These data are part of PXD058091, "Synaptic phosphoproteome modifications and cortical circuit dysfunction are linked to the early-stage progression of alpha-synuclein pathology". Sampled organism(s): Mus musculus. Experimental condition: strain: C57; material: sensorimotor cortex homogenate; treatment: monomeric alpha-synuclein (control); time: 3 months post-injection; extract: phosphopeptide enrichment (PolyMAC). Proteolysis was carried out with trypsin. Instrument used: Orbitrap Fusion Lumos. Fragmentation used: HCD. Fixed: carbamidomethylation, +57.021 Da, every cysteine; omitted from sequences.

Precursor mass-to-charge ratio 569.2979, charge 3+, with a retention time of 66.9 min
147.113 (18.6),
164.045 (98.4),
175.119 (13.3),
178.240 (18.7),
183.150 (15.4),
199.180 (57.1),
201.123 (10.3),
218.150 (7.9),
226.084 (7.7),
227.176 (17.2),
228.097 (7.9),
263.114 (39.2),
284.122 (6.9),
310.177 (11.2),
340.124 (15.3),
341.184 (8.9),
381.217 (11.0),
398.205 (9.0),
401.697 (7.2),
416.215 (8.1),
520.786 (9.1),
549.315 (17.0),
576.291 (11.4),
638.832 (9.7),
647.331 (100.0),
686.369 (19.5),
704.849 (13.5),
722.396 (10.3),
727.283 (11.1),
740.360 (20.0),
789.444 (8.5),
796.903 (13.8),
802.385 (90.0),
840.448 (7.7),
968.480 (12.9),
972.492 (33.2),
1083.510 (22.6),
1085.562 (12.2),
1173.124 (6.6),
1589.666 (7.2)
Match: ILADPLDQMKAEAYK [99%]
Modifications: none | Precursor mass error: -2.2 ppm | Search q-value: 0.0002 | From protein: Reticulon-1 (Rtn1, Q8K0T0) | Observed mass: 1704.872 Da | Stretches of unproven order: P5-L6, Q8-E12
Interpreted peaks:
| m/z | ion |
|---|---|
| 147.113 | y1 |
| 199.180 | a2 |
| 227.176 | b2 |
| 284.122 | ADP internal |
| 310.177 | y2 |
| 381.217 | y3 |
| 647.331 | y11^2+ |
| 704.849 | y12^2+ |
| 740.360 | y13^2+ |
| 796.903 | y14^2+ |
| 968.480 | y8 |
| 1083.510 | y9 |